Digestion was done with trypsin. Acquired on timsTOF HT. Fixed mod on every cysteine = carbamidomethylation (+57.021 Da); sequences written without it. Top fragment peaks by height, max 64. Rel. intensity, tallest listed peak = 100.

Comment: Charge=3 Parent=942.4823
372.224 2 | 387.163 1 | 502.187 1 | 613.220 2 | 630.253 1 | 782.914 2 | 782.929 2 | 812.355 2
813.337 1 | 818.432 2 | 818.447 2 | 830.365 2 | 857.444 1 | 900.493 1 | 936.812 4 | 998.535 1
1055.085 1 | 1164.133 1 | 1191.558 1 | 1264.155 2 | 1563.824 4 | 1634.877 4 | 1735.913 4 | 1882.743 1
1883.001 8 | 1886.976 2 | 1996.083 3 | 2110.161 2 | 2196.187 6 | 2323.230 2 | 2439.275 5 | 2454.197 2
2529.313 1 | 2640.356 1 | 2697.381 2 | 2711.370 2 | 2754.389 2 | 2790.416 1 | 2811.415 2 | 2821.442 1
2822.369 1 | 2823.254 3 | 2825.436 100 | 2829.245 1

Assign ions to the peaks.
y4	372.224
b5	387.163
b6	502.187
b7-NH3	613.220
b7	630.253
b9-H2O	812.355
b9-NH3	813.337
b9	830.365
y9	900.493
p-NH3 3+	936.812
y20 2+	998.535
y21 2+	1055.085
b12	1191.558
y16	1563.824
y17	1634.877
y18	1735.913
y19	1883.001
y20	1996.083
y22	2196.187
y24	2439.275
b25	2454.197
y26	2640.356
y27	2697.381
y28	2754.389
p	2825.436

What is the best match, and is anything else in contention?
AGGNSDQSLIFTAPHSGTALINGMLPAGK
How sure: firm

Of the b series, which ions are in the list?
b5, b6, b7, b9, b12 and b25.